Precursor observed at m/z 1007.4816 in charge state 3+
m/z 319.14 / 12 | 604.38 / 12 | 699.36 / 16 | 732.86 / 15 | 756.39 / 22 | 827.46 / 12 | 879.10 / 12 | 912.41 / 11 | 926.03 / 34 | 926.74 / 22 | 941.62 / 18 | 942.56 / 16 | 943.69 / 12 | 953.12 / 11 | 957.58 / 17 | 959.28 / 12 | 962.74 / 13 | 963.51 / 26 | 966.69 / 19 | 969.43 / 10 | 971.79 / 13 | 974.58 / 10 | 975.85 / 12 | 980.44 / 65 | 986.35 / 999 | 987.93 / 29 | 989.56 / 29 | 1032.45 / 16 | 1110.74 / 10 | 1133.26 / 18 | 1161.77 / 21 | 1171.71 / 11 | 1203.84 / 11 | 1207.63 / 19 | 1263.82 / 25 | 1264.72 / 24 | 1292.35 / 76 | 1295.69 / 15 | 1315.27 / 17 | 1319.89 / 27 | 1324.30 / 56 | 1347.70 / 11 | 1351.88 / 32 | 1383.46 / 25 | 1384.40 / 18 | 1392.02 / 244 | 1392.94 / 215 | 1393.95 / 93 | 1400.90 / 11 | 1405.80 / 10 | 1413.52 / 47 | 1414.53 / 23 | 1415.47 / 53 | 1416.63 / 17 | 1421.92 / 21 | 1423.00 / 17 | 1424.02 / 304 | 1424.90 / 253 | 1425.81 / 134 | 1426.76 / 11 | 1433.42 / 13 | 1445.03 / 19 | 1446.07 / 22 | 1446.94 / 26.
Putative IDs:
1) [TMT6plex]-QGP[Oxidation]SGSSGERGPP[Oxidation]GPM[Oxidation]GPP[Oxidation]GLAGPPGESGR 15%
2) [TMT6plex]-QGP[Oxidation]SGSSGERGPP[Oxidation]GP[Oxidation]MGPP[Oxidation]GLAGPPGESGR 5%
3) [TMT6plex]-QGP[Oxidation]SGSSGERGP[Oxidation]P[Oxidation]GPMGPP[Oxidation]GLAGPPGESGR 5%
Precursor neutral mass: 3019.423 Da
Matched peaks for the first candidate: 756.39 y8 | 980.44 y11-NH3 | 986.35 y21-H2O++ or y21-NH3++ | 1161.77 b23++ | 1351.88 b27++ | 1424.02 b29++

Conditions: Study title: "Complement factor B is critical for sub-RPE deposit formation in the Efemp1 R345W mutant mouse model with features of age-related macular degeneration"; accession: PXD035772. Organism(s): Mus musculus. Digestion of the proteins employed trypsin. Instrument: Orbitrap Fusion Lumos, CID. Fragments were measured at unit resolution, so match them within 0.5 m/z.